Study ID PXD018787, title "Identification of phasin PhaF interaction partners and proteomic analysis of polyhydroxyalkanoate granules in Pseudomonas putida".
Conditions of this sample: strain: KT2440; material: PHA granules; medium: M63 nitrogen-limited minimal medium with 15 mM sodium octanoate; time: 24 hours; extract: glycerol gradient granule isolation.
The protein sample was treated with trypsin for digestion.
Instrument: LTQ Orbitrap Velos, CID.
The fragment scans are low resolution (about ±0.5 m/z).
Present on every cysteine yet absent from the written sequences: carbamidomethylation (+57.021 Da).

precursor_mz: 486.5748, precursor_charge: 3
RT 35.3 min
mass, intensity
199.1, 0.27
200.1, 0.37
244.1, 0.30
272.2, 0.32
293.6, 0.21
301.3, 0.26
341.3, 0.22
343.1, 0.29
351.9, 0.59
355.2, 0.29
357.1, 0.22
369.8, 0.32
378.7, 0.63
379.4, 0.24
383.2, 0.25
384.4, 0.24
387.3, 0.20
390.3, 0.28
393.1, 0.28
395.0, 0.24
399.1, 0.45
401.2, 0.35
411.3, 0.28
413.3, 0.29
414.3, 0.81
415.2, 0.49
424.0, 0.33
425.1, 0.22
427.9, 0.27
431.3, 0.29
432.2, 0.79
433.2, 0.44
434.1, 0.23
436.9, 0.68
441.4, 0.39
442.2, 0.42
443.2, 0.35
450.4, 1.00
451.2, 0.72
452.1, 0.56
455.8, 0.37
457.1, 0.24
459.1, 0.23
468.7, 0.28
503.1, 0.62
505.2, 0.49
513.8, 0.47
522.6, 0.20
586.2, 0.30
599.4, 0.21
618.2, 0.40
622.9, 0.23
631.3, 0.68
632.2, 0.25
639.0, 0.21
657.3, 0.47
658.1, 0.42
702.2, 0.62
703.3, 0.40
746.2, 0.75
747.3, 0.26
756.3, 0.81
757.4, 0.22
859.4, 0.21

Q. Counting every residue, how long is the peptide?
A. Its length is 14 residues.

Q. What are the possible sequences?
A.
#1 ITDAGQAVAQACPR	almost certain

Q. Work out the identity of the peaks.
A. y2 272.2 | y3 432.2 | y4 503.1 | y5 631.3 | y6 702.2 | y8^2 436.9 | b6 586.2 | b7 657.3 | b8 756.3 | b8^2 378.7 | b9^2 414.3 | b11^2 513.8 | b4-H2O 383.2 | b4 or y7^2 401.2 | y5 isotope 632.2 | b8 isotope 757.4